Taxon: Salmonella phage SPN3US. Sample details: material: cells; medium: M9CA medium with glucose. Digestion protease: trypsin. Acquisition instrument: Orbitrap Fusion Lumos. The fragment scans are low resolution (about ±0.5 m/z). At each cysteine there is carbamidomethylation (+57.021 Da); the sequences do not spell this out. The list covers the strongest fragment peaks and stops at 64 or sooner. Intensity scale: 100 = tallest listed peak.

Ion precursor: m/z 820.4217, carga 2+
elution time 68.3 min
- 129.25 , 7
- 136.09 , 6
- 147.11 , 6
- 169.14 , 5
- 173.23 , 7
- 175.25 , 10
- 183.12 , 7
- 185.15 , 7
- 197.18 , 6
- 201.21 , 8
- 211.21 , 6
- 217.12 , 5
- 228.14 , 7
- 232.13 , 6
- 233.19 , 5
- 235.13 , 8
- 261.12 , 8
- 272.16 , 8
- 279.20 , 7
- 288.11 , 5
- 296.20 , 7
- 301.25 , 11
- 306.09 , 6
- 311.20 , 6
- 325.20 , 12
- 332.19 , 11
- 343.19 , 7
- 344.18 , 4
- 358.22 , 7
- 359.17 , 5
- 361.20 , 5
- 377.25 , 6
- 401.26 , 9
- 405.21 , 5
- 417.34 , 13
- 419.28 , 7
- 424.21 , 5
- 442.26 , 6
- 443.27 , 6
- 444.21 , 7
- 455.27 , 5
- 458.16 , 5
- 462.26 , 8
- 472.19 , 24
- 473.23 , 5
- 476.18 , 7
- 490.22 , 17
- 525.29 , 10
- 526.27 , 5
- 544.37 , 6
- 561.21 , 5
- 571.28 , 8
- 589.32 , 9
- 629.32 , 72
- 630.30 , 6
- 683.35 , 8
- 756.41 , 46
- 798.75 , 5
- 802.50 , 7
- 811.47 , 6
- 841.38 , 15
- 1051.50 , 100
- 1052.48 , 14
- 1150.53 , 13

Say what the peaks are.
175.25 is y1, 417.34 is y3, 629.32 is y5, 841.38 is y7, 1051.50 is y9, 1150.53 is y10, 185.15 is b2, 332.19 is b3, 419.28 is b4, 490.22 is b5, 589.32 is b6, 401.26 is b4-H2O, 472.19 is b5-H2O, 571.28 is b6-H2O, 462.26 is a5, 561.21 is a6, 811.47 is p-H2O++, 630.30 is y5 13C, 1052.48 is y9 13C

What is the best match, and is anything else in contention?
{"ALM[+15.9949]SAVPIPDPDLER": 0.99}

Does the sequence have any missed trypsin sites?
Zero missed sites.